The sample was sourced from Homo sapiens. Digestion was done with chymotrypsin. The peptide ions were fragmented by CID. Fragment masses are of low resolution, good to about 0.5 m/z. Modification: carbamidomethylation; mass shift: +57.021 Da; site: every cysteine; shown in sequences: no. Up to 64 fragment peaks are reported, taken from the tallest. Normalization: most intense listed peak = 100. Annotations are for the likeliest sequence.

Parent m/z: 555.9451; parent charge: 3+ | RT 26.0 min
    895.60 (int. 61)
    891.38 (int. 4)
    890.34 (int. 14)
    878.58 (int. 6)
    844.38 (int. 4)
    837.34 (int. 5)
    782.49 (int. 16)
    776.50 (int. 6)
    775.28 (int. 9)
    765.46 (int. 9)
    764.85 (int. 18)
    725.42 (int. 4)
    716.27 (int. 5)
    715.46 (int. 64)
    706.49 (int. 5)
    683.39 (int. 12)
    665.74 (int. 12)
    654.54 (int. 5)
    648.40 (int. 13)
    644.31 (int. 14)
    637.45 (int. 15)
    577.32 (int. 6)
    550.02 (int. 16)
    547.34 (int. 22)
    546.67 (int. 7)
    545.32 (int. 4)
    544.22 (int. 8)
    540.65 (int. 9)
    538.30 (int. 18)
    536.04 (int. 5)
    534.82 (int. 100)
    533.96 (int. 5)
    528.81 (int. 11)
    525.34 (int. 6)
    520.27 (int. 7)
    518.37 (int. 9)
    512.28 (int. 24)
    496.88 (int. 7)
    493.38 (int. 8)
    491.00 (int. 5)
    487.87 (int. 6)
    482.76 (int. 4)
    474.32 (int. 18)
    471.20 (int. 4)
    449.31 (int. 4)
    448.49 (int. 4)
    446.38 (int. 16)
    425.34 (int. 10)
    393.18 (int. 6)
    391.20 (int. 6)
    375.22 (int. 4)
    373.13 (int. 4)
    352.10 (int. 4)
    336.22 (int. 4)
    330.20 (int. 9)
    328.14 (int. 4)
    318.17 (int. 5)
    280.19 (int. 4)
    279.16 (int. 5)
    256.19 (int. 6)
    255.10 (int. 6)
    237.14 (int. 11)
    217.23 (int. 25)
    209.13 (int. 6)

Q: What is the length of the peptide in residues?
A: Number of residues: 16.

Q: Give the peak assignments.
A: y14 2+ 715.46, y15 2+ 764.85, b13 3+ 474.32, prec-H2O 3+ 550.02, b8 2+ 446.38, b12 2+ 637.45, y9 890.34, y7 644.31, b6 648.40, y13 2+ 665.74, b2 237.14, b12 3+ 425.34, b10 2+ 540.65, y8 775.28, b14 3+ 493.38, a2 209.13, b5 577.32, y4 393.18, b3-H2O 318.17, y4-H2O 375.22, b3 336.22

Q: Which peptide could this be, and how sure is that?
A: HVVIQAKDMGGHM[+15.9949]GGL 99%

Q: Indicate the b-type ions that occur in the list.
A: b2, b3, b5, b6, b8, b10, b12, b13 and b14.

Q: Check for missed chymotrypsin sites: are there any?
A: None present.

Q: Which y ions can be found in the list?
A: y4, y7, y8, y9, y13, y14 and y15.

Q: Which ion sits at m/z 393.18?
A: At m/z 393.18 the ion is y4, which denotes the last 4 residues (MGGL), charge 1+.